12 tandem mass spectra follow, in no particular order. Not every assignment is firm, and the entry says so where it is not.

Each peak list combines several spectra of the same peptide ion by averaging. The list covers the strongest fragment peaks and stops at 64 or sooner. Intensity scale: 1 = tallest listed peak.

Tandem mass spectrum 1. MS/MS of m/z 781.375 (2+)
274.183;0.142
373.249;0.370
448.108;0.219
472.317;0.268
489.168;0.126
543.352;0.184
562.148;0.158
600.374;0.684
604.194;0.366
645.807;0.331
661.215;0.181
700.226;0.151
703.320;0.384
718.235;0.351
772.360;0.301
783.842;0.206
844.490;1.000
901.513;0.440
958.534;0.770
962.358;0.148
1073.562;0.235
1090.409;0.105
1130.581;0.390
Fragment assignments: 274.183 -> y2 | 373.249 -> y3 | 448.108 -> int(DC(cam)GD) | 472.317 -> y4 | 489.168 -> b5 | 543.352 -> y5 | 600.374 -> y6 | 604.194 -> b6 | 645.807 -> y13²⁺ | 661.215 -> b7 | 700.226 -> b8-H2O | 703.320 -> y14²⁺ | 718.235 -> b8 | 772.360 -> parent-H2O²⁺ | 844.490 -> y8 | 901.513 -> y9 | 958.534 -> y10 | 962.358 -> b10 | 1073.562 -> y11 | 1090.409 -> b12 | 1130.581 -> y12
Candidate peptides:
  GVDC(cam)GDGGPFGAVVVR (confidence 0.99)

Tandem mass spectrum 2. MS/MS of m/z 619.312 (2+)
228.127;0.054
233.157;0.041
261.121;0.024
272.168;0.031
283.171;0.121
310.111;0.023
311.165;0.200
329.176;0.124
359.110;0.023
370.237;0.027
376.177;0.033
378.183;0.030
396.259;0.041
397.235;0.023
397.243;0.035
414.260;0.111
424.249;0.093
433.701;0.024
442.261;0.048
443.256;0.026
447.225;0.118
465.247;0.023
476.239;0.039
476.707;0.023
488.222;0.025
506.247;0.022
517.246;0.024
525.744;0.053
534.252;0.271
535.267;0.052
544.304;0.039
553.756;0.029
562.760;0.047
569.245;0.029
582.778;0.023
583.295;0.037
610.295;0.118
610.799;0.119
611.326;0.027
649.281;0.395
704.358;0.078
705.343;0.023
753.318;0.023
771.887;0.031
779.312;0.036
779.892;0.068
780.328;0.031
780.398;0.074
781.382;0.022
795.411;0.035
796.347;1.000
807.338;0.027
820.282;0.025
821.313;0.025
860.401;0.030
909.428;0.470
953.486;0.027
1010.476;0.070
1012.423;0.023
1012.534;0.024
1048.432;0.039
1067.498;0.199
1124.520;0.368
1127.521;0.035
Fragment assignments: 228.127 -> b3 | 311.165 -> b4-H2O | 329.176 -> b4 | 376.177 -> int(IFD) | 414.260 -> a5 | 424.249 -> b5-H2O | 442.261 -> b5 | 447.225 -> y4 | 525.744 -> y10-NH3²⁺ | 534.252 -> y5 | 553.756 -> y11-H2O²⁺ | 562.760 -> y11²⁺ | 610.295 -> parent-H2O²⁺ | 610.799 -> parent-NH3²⁺ | 649.281 -> y6 | 704.358 -> b7 | 779.312 -> y7-NH3 | 780.328 -> y7-NH3 iso1 | 796.347 -> y7 | 860.401 -> b9-H2O | 909.428 -> y8 | 1010.476 -> y9 | 1067.498 -> y10 | 1124.520 -> y11
Candidate peptides:
  IGGTIFDSSGQR (confidence 0.99)

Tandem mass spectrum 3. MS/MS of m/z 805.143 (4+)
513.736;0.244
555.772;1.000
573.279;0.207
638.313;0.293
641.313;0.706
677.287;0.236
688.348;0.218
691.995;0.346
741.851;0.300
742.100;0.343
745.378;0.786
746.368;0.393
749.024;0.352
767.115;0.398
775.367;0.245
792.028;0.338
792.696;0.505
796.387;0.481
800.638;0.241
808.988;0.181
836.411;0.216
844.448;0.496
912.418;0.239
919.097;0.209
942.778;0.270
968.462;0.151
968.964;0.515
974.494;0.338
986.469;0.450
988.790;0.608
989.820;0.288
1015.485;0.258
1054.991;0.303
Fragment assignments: 555.772 -> y10²⁺ | 641.313 -> b13²⁺ | 688.348 -> y6 | 691.995 -> y18³⁺ | 745.378 -> y7 | 749.024 -> b21³⁺ | 792.028 -> b22³⁺ | 800.638 -> parent-H2O⁴⁺ | 844.448 -> y8 | 968.964 -> y17²⁺
Candidate peptides:
  GVVHAC(cam)HAGGVVHFLEGWGHHEVGAIDVDR (confidence 0.60)

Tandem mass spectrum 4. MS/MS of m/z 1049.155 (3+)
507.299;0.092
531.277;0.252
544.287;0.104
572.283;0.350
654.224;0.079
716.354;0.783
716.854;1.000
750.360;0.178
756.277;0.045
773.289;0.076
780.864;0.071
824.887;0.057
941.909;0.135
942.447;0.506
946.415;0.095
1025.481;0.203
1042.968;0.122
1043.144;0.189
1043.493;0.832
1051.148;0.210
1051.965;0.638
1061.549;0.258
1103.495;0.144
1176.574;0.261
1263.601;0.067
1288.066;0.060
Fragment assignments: 531.277 -> y9²⁺ | 544.287 -> a5 | 572.283 -> b5 | 716.354 -> y13²⁺ | 716.854 -> y13²⁺ iso1 | 750.360 -> y6 | 780.864 -> y14²⁺ | 942.447 -> b8 | 946.415 -> y17²⁺ | 1025.481 -> b9-H2O | 1042.968 -> y19-H2O²⁺ | 1043.144 -> parent-H2O³⁺ | 1043.493 -> b9 | 1051.965 -> y19²⁺ | 1061.549 -> y9 | 1176.574 -> y10 | 1263.601 -> y11
Candidate peptides:
  ILESEPC(cam)LTPNDESEPASDPTLDEFLAR (confidence 0.90)

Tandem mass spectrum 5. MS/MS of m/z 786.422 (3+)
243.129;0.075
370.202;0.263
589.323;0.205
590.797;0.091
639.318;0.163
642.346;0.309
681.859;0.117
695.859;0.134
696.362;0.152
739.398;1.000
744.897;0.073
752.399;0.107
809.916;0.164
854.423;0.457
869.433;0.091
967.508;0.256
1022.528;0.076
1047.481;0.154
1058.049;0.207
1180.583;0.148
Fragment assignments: 243.129 -> b2 | 370.202 -> y7²⁺ | 589.323 -> y11²⁺ | 590.797 -> b11²⁺ | 639.318 -> b12²⁺ | 642.346 -> y6 | 695.859 -> b13²⁺ | 696.362 -> y13²⁺ | 739.398 -> y7 | 744.897 -> y14²⁺ | 752.399 -> b14²⁺ | 809.916 -> b15²⁺ | 854.423 -> y8 | 869.433 -> b8 | 967.508 -> y9 | 1022.528 -> y19²⁺ | 1058.049 -> y20²⁺ | 1180.583 -> b11
Candidate peptides:
  LEAFSALHPDVPIIDPPAAIDR (confidence 0.90)

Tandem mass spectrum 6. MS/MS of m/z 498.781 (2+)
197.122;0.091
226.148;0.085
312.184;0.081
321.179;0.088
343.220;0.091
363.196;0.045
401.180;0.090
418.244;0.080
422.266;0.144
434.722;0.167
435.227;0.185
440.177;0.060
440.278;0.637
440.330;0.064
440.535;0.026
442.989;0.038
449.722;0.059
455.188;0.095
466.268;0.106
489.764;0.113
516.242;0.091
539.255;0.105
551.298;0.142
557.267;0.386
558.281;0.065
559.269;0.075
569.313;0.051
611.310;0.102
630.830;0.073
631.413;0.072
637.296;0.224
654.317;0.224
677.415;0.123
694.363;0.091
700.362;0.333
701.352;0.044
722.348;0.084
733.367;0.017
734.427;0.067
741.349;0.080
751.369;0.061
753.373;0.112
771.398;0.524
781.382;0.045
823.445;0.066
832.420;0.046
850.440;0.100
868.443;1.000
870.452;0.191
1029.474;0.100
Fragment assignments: 197.122 -> int(PV) | 226.148 -> b2 | 343.220 -> y3 | 422.266 -> y4-H2O | 434.722 -> y8²⁺ | 435.227 -> y8²⁺ iso1 | 440.278 -> y4 | 455.188 -> int(MEPP) | 489.764 -> parent-H2O²⁺ | 539.255 -> b5-H2O | 551.298 -> y5-H2O | 557.267 -> b5 | 558.281 -> b5 iso1 | 569.313 -> y5 | 637.296 -> b6-NH3 | 654.317 -> b6 | 700.362 -> y6 | 733.367 -> b7-H2O | 751.369 -> b7 | 753.373 -> y7-H2O | 771.398 -> y7 | 832.420 -> b8-H2O | 850.440 -> b8 | 868.443 -> y8
Candidate peptides:
  KPAMEPPVK (confidence 0.99)

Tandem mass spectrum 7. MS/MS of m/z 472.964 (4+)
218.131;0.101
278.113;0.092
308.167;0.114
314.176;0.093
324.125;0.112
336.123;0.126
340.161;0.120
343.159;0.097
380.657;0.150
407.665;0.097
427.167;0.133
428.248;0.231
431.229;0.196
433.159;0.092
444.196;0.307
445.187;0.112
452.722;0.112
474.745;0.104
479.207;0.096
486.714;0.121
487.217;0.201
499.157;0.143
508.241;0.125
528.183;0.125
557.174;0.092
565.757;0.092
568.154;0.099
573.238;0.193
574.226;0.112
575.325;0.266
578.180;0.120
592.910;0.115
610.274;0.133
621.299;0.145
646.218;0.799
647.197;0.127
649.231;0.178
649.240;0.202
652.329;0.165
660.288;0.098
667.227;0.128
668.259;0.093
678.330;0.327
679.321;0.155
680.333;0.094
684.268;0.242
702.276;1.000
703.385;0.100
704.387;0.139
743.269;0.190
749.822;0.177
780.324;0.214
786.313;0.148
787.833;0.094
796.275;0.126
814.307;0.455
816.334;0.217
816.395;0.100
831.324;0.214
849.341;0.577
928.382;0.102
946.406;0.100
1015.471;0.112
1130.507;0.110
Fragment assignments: 278.113 -> y4-H2O²⁺ | 427.167 -> y3-NH3 | 444.196 -> y3 | 499.157 -> int(MDHD) | 565.757 -> y9²⁺ | 573.238 -> y4 | 684.268 -> y5-H2O | 702.276 -> y5 | 831.324 -> y6-H2O | 849.341 -> y6 | 1130.507 -> y9
Candidate peptides:
  IFMDHDPALFEEC(cam)HK (confidence 0.90)

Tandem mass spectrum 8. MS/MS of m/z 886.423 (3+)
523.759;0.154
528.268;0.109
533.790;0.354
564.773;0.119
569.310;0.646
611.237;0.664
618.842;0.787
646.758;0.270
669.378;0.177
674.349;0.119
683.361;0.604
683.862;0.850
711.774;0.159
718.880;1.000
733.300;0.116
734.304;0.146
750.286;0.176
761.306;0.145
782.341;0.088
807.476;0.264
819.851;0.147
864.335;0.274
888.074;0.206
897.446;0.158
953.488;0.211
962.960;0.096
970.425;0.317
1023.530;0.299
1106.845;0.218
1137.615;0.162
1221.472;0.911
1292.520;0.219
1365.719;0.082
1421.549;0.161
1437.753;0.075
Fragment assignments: 528.268 -> b5 | 533.790 -> b11²⁺ | 569.310 -> b12²⁺ | 611.237 -> y10²⁺ | 618.842 -> b13²⁺ | 646.758 -> y11²⁺ | 674.349 -> b14-H2O²⁺ | 683.361 -> b14²⁺ | 683.862 -> b14²⁺ iso1 | 718.880 -> b15²⁺ | 733.300 -> y6 | 864.335 -> y7 | 897.446 -> b18²⁺ | 953.488 -> b10 | 962.960 -> b19²⁺ | 1137.615 -> b12 | 1221.472 -> y10 | 1292.520 -> y11 | 1365.719 -> b14 | 1421.549 -> y12
Candidate peptides:
  KQEAAPASAVLAVEAPMEMGQDEER (confidence 0.90)

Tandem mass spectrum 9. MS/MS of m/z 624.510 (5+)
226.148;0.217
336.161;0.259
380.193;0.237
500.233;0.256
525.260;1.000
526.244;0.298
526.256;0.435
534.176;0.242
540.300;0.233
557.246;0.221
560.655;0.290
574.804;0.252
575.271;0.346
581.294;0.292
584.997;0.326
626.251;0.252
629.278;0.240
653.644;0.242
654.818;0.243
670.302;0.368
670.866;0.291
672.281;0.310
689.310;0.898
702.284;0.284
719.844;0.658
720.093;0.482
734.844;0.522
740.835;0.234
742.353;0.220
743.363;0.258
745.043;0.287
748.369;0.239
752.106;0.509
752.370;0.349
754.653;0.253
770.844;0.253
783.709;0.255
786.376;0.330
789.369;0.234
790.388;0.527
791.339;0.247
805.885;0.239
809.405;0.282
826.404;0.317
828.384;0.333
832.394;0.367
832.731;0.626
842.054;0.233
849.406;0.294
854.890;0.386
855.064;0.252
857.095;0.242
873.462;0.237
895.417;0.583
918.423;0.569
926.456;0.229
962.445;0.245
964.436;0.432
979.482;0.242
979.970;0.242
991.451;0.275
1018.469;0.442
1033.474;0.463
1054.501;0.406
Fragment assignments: 500.233 -> int(LEQE) | 525.260 -> y5 | 526.256 -> y5 iso1 | 581.294 -> b10²⁺ | 745.043 -> y20³⁺ | 786.376 -> b14²⁺ | 789.369 -> b21³⁺ | 832.394 -> b22³⁺ | 832.731 -> b22³⁺ iso1 | 895.417 -> y16²⁺ | 962.445 -> b26³⁺ | 964.436 -> b17²⁺ | 979.482 -> y18²⁺ | 979.970 -> y18²⁺ iso1 | 991.451 -> b27³⁺ | 1033.474 -> b9 | 1054.501 -> y10
Candidate peptides:
  LEGKEEEAFKPALEQEVHSVDEVYAGSK (confidence 0.90)

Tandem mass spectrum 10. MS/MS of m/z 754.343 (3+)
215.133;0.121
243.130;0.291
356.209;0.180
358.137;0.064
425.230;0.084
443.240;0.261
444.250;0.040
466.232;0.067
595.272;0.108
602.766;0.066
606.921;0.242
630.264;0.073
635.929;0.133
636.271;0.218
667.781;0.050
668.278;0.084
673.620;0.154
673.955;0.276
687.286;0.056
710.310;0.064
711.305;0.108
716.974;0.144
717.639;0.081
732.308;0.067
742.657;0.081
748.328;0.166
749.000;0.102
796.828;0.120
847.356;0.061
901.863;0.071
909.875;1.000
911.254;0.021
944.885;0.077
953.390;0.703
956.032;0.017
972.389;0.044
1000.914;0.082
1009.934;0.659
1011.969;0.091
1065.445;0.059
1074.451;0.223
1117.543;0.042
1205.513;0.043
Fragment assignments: 215.133 -> a2 | 243.130 -> b2 | 356.209 -> b3 | 358.137 -> int(PEM) | 425.230 -> b4-H2O | 443.240 -> b4 | 444.250 -> b4 iso1 | 466.232 -> y4 | 595.272 -> y5 | 602.766 -> y10²⁺ | 635.929 -> y16³⁺ | 636.271 -> y16³⁺ iso1 | 673.620 -> y17³⁺ | 673.955 -> y17³⁺ iso1 | 748.328 -> parent-H2O³⁺ | 796.828 -> y13²⁺ | 847.356 -> y7 | 909.875 -> y15²⁺ | 944.885 -> y16-NH3²⁺ | 953.390 -> y16²⁺ | 1000.914 -> y17-H2O²⁺ | 1009.934 -> y17²⁺ | 1065.445 -> y18-H2O²⁺ | 1074.451 -> y18²⁺
Candidate peptides:
  IELSPEMQEDNKHDEGSFR (confidence 0.99)

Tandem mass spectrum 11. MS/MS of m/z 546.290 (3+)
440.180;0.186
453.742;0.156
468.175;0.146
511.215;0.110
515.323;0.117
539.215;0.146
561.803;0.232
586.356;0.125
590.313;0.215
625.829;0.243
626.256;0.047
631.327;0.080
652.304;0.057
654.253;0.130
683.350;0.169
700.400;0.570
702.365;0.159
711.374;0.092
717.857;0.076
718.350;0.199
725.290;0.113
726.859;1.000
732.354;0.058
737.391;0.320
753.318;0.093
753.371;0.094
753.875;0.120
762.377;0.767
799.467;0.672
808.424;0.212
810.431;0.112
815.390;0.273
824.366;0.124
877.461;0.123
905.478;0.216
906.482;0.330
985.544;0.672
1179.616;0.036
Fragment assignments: 515.323 -> y4 | 561.803 -> y9²⁺ | 586.356 -> y5 | 590.313 -> y10²⁺ | 625.829 -> y11²⁺ | 683.350 -> y12²⁺ | 700.400 -> y6 | 717.857 -> y13-H2O²⁺ | 718.350 -> y13-NH3²⁺ | 726.859 -> y13²⁺ | 753.371 -> y14-H2O²⁺ | 753.875 -> y14-H2O²⁺ iso1 | 762.377 -> y14²⁺ | 799.467 -> y7 | 985.544 -> y8 | 1179.616 -> y10
Candidate peptides:
  LASDAGHWVNAQVLR (confidence 0.99)

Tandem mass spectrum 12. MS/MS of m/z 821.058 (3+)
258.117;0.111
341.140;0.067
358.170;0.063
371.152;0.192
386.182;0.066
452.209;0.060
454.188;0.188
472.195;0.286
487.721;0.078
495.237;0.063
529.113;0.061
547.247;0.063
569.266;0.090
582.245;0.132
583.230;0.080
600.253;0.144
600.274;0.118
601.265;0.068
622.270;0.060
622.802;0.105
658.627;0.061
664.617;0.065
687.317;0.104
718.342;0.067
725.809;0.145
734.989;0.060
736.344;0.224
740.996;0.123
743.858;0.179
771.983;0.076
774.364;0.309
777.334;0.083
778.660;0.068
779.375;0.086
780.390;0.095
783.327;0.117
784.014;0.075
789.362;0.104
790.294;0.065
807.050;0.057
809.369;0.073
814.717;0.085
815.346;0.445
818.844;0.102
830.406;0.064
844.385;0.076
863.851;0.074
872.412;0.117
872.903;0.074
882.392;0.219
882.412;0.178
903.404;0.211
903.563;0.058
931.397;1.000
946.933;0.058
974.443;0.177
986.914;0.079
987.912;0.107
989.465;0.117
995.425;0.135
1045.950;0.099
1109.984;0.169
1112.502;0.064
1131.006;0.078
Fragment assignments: 258.117 -> b4-NH3²⁺ | 386.182 -> b3-NH3 | 452.209 -> y8²⁺ | 487.721 -> y9²⁺ | 547.247 -> y4 | 600.274 -> y11-NH3²⁺ | 736.344 -> y14²⁺ | 774.364 -> y7 | 844.385 -> b15²⁺ | 872.903 -> b16²⁺ | 903.404 -> y8 | 974.443 -> y9
Candidate peptides:
  KHHEVQ(deam)TEPSAELAEGAVQEDR (confidence 0.90)

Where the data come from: The origin of the sample is Zea mays. Peptides were fragmented with CID.